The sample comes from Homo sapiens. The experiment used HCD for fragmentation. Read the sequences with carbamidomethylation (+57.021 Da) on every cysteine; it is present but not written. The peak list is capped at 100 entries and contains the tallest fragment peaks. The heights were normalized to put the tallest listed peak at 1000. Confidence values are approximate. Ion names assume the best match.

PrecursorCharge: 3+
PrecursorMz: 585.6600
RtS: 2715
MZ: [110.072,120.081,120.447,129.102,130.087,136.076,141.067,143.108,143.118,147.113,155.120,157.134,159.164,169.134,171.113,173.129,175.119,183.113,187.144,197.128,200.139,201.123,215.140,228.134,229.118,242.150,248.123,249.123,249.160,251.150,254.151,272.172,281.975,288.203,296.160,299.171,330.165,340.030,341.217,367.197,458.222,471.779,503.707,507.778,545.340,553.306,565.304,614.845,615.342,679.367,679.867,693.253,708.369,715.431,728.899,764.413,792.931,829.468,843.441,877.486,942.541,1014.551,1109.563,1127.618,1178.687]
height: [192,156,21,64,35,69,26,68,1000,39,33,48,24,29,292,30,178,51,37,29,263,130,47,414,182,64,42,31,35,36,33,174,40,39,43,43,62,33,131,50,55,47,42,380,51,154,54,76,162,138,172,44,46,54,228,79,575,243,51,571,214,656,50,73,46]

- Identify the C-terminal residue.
  Arginine (R).

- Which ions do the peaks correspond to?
  175.119 = y1, 545.340 = y5, 877.486 = y8, 1014.551 = y9, 507.778 = y9++, 1127.618 = y10, 614.845 = y11++, 679.367 = y12++, 728.899 = y13++, 764.413 = y14++, 792.931 = y15++, 171.113 = b2, 228.134 = b3, 299.171 = b4, 143.118 = a2, 200.139 = a3, 173.129 = int SL-CO, 183.113 = int SL-H2O, 187.144 = int TI-CO, 197.128 = int TI-H2O, 201.123 = int SL, 215.140 = int TI, 229.118 = int VE, 251.150 = int IH, 330.165 = int VET, 110.072 = H immonium, 120.081 = F immonium, 679.867 = y12++ iso1

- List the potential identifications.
  #1 AVGAVETIHGQFSLAVR (firm)

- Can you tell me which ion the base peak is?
  At m/z 143.118: a2, corresponding to the first 2 residues (AV), charge 1+, minus CO.

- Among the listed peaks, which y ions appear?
  y1, y5, y8, y9, y10, y11, y12, y13, y14 and y15.

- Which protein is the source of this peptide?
  Ly6/PLAUR domain-containing protein 3 (LYPD3, O95274), residues 64 to 80.

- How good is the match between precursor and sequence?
  The m/z should be 585.6564 in theory, so the error is +6.1 ppm.